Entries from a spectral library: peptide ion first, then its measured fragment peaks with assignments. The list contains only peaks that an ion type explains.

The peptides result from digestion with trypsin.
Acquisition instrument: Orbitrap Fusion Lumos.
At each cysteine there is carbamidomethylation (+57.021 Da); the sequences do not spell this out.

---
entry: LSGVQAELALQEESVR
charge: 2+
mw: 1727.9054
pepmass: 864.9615
productMz: [101.070,173.128,175.118,183.113,200.104,201.123,228.134,240.134,244.128,258.108,258.144,285.157,313.187,329.147,329.217,357.214,361.220,468.244,490.262,539.280,619.306,747.355,860.445,931.481,1044.560,1155.612,1156.574,1173.615,1244.644,1372.707]
abundance: [80,88,222,93,67,125,79,350,122,56,133,80,77,82,261,48,137,54,100,79,157,238,537,907,646,52,57,805,1000,476]
label: ["immonium Q","a2","y1","b2-H2O","internal QA","b2","internal VQ","b3-H2O","internal SGV","internal QE","b3","internal GVQ","internal ALQ","internal QAE","a4","b4","y3","b5-NH3","y4","b6-NH3","y5","y6","y7","y8","y9","y10-H2O","y10-NH3","y10","y11","y12"]
Reliability: near certain, 99%